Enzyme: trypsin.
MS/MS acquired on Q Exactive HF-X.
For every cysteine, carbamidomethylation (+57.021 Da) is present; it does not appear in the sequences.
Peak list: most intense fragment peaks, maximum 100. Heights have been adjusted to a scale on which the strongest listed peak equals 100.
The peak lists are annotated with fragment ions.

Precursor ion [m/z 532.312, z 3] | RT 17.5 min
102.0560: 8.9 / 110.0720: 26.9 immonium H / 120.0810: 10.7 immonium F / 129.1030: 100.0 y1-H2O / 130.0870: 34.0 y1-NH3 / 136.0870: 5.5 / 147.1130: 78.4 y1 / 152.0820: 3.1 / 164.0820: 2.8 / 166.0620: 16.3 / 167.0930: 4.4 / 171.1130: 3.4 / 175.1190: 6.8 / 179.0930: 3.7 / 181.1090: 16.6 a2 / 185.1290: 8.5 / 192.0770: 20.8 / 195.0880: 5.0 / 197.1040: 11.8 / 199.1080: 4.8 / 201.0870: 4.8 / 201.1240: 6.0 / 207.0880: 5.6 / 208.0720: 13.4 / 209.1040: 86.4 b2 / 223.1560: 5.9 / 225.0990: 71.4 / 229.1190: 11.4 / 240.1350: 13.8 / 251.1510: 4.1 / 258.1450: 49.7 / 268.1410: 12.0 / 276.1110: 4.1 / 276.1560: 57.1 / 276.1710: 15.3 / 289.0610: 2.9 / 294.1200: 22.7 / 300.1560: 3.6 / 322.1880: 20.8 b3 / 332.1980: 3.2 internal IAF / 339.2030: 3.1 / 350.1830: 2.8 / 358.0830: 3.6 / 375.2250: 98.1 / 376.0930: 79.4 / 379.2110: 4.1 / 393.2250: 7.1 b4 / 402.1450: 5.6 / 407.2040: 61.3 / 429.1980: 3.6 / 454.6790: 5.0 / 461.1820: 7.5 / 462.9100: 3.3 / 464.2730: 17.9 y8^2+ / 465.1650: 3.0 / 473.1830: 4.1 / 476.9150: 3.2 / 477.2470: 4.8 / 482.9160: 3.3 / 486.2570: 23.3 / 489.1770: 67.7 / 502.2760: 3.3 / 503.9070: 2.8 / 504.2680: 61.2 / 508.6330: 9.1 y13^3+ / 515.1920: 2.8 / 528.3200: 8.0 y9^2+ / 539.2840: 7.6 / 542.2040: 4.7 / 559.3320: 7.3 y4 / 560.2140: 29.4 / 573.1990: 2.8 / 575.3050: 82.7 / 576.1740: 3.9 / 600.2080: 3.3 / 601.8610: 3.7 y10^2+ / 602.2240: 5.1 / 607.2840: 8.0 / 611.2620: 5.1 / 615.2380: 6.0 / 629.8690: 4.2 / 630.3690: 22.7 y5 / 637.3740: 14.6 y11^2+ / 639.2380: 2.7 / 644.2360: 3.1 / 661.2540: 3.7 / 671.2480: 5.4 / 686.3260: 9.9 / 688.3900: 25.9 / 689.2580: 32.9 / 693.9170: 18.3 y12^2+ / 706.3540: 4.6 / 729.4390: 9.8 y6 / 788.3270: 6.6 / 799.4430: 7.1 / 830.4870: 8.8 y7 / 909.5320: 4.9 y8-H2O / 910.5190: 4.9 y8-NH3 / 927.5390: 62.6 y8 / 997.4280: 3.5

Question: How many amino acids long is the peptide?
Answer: Its length is 14 residues.

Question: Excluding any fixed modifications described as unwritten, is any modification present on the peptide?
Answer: Modifications to report: none.

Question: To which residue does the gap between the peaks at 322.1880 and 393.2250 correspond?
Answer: gap=71.0370; residue=alanine (A); residue mass=71.0371

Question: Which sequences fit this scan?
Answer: AHIAFKPTVAQQRK
Probability correct: 0.99
Other candidates: none found